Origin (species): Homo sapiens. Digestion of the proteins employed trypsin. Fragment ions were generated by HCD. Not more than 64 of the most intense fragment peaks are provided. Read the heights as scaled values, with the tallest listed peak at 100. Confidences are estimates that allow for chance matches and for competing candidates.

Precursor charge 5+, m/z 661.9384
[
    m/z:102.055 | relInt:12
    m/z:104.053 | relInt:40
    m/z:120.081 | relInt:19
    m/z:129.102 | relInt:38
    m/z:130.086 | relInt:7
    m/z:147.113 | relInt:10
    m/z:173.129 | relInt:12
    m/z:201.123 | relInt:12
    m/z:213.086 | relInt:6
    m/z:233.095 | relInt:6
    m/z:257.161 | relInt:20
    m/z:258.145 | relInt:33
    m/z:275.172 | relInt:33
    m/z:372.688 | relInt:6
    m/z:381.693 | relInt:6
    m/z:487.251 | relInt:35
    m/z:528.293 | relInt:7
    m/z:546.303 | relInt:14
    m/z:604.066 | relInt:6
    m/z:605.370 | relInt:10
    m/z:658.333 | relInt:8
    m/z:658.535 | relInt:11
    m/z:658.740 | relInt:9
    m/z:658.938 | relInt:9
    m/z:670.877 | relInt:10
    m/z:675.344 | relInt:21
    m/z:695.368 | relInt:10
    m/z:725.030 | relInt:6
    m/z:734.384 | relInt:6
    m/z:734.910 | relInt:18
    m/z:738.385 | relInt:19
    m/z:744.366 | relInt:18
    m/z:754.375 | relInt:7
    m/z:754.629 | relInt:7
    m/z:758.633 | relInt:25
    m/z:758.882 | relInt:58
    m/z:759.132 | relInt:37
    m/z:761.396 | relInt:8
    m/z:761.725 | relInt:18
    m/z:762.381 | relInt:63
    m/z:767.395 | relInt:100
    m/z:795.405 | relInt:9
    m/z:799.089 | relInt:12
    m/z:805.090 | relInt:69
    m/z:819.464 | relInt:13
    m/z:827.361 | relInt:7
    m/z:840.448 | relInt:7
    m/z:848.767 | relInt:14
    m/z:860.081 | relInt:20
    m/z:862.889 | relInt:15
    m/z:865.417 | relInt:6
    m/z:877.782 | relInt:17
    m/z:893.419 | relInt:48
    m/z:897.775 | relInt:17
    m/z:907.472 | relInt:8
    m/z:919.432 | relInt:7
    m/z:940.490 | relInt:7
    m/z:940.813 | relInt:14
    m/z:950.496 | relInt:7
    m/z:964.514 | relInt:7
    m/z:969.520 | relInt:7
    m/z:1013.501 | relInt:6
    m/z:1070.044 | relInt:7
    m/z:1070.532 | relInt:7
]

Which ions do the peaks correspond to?
y1	147.113
y2	275.172
y4	487.251
y11^2	670.877
y12^2	734.910
y17^3	695.368
y18^3	738.385
y19^3	767.395
y20^3	805.090
y21^3	848.767
y22^3	877.782
b4	546.303
b5	675.344
b6	762.381
b6^2	381.693
b7	893.419
b13^2	827.361
b14^2	862.889
b15^2	919.432
b21^3	860.081
b22^3	897.775
y1-H2O	129.102
y1-NH3	130.086
y2-H2O	257.161
y2-NH3	258.145
y7-NH3	840.448
b4-H2O	528.293
b6-H2O	744.366
b6-H2O^2	372.688
a1	102.055
a6	734.384
prec-H2O^5	658.333
prec-NH3^5	658.535
internal LS-CO	173.129
internal LS	201.123
internal PD	213.086
immonium M	104.053
immonium F	120.081
prec-NH3^5 isotope	658.740
prec-NH3^5 2nd isotope	658.938

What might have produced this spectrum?
- ERLFESMLSEC(cam)RDAIQVVREELKPDQK (99%)

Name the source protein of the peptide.
Signal recognition particle subunit SRP68 (SRP68, Q9UHB9), residues 334 to 360.

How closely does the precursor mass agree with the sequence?
theoretical_mz=661.9382; error=+0.4 ppm.

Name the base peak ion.
m/z 767.395 = y19^3; the last 19 residues (SECRDAIQVVREELKPDQK), charge 3+.